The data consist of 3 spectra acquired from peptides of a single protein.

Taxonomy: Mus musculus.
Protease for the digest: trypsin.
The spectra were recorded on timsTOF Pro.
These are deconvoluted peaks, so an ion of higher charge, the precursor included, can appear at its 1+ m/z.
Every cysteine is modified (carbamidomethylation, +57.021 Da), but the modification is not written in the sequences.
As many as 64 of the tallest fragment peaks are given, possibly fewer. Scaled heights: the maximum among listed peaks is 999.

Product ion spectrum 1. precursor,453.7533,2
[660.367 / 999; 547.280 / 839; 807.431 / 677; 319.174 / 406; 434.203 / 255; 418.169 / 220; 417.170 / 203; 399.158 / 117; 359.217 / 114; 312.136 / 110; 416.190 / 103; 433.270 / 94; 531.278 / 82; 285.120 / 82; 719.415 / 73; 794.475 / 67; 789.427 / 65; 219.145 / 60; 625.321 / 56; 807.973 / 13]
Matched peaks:
y3 +GSR 319.174
y4 +D 434.203
y5 +I 547.280
y6 +L 660.367
y7 +F 807.431
y4-H2O 416.190
y4-NH3 417.170
y7-H2O 789.427
a2 219.145
Sequence: VFLIDGSR (confidence 99%)

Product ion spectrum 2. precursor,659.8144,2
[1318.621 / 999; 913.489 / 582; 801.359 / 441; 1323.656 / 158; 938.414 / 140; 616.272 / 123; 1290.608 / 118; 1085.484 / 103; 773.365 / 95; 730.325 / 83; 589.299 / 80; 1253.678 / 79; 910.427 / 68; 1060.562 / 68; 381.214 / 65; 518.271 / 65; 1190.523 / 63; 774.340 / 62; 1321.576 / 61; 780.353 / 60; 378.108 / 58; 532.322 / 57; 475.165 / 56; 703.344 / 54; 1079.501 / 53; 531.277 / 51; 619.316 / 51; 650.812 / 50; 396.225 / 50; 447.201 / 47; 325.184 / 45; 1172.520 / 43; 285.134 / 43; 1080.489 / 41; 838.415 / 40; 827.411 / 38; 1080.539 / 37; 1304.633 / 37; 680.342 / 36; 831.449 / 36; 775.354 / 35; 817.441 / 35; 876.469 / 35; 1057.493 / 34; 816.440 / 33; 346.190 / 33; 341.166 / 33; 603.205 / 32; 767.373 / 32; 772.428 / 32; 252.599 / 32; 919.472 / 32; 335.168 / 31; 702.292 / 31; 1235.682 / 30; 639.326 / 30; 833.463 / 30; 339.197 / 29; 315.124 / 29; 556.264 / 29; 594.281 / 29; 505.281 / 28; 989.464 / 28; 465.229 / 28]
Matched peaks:
y3 +FSK 381.214
y4 +H 518.271
y5 +A 589.299
y6 +N 703.344
y7 +L 816.440
y8 +P 913.489
y9 +F 1060.562
b5 616.272
b6 +N 730.325
b7 +A 801.359
b8 +H 938.414
b9 +F 1085.484
b10 +S 1172.520
a7 773.365
a8 910.427
a9 1057.493
p-H2O(2+) 650.812
p 1318.621
internal PLN 325.184
internal PLNA 396.225
y7 13C 817.441
Sequence: M[Oxidation]E[Dehydrated]FPLNAHFSK (confidence 90%)

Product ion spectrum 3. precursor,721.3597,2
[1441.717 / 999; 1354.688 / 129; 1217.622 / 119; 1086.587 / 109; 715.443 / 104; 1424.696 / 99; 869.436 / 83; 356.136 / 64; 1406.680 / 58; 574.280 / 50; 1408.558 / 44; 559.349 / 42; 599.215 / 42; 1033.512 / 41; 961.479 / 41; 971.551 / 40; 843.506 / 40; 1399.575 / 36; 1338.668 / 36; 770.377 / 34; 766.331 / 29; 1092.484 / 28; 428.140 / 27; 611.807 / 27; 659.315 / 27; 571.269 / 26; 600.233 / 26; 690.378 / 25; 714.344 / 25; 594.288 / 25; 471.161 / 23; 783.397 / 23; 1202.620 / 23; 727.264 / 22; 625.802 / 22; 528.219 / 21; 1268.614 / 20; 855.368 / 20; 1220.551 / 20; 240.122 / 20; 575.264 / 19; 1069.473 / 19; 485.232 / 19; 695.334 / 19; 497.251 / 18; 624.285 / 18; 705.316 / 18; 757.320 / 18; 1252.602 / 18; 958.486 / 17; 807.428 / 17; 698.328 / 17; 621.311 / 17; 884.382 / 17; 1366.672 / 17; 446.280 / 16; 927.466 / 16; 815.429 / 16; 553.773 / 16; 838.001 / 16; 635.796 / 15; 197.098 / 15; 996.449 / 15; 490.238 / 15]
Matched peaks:
y4 446.280
y5 +I 559.349
y7 +GV 715.443
y8 +Q 843.506
y9 +Q 971.551
y10 +D 1086.587
y11 +M 1217.622
y12 +H 1354.688
b3 +SHM 356.136
b4 +D 471.161
b5 +Q 599.215
b6 +Q 727.264
b9 +GVI 996.449
b12-NH3(2+) 625.802
a2 197.098
p 1441.717
Sequence: SHMDQQGVISAIR (confidence 99%)

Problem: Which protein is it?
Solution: Collagen alpha-3(VI) chain (Col6a3, E9PWQ3).